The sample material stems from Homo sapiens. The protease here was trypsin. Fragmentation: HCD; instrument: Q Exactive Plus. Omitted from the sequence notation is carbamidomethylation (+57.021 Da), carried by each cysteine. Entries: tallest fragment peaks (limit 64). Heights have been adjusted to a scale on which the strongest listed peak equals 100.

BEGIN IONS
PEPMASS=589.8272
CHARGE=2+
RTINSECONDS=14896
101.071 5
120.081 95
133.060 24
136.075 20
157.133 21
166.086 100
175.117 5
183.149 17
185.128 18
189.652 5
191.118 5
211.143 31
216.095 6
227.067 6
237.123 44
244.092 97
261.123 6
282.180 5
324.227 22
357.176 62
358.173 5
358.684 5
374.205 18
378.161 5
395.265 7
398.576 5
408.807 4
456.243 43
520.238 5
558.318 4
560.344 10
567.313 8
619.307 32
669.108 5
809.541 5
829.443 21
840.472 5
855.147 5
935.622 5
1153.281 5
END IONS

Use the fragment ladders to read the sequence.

Precursor m/z 589.8272 at 2+ works out to 1177.640 Da neutral mass.

Reading from the C-terminal end, the y series starts at water plus a proton (19.018):
y1 166.086: +147.068 = F
y2 237.123: +71.037 = A
y? 560.344: +323.221 = a gap that this step does not resolve
Subtract the last y ion from the whole peptide (MH+): 618.30 = a gap that this step does not resolve

b ions in order from the N-terminus, measured from a proton (1.007):
b2 244.092: +243.085 = a gap consistent with D + Q, or E + N, or G + W
b3 357.176: +113.084 = L/I
b4 456.243: +99.067 = V
b5 619.307: +163.064 = Y
b7 829.443: +210.136 = a gap consistent with L/I + P
Delta (MH+ - H2O - last b): 331.19 = a gap that this step does not resolve

The complement of y 237.123 lies 113.09 from b 829.443: L/I

That gives [gap 243.085]LVY[gap 210.136]LAF; these steps do not settle the rest. L is written for L/I.

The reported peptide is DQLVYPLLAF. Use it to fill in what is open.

DQ weighs 243.086, for the gap of 243.085.
PL weighs 210.137, for the gap of 210.136.
Its calculated mass is 1177.638 Da, and the precursor gives 1177.640.

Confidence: almost certain, 99%
Ions assigned: 166.086 [y1], 237.123 [y2], 560.344 [y5], 244.092 [b2], 357.176 [b3], 456.243 [b4], 619.307 [b5], 829.443 [b7], 227.067 [b2-NH3], 216.095 [a2], 157.133 [LA-CO internal], 183.149 [PL-CO internal], 185.128 [LA internal], 211.143 [PL internal], 261.123 [YP internal], 324.227 [PLL internal], 374.205 [YPL internal], 395.265 [PLLA internal], 101.071 [immonium Q], 120.081 [immonium F], 136.075 [immonium Y]